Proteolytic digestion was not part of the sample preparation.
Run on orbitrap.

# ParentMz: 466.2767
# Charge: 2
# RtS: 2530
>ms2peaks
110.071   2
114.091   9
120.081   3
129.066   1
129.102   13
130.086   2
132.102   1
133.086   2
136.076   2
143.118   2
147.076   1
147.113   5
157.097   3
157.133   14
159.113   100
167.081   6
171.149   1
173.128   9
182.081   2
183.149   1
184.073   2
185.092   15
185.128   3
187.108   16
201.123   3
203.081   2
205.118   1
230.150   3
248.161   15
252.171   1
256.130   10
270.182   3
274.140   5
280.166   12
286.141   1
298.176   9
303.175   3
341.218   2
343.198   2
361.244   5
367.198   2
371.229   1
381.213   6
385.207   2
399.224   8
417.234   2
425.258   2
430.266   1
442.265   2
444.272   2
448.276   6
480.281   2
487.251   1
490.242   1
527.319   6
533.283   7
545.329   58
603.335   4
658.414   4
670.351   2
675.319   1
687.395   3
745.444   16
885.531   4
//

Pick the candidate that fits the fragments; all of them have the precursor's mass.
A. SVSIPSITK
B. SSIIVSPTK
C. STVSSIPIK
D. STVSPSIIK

Select A (SVSIPSITK).

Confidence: 0.99
Matched peaks: y1-H2O+ at 129.102, y1-NH3+ at 130.086, y1+ at 147.113, int(PS-CO) at 157.097, a2+ at 159.113, int(PS-H2O) at 167.081, int(SI-CO) at 173.128, int(PS) at 185.092, b2+ at 187.108, int(SI) at 201.123, y2-H2O+ at 230.150, y2+ at 248.161, b3-H2O+ at 256.130, b3+ at 274.140, int(SIP-H2O) at 280.166, int(SIP) at 298.176, y3+ at 361.244, int(SIPS) at 385.207, int(PSIT) at 399.224, y4-H2O+ at 430.266, y4+ at 448.276, y5-H2O+ at 527.319, y5+ at 545.329, y6+ at 658.414, y7+ at 745.444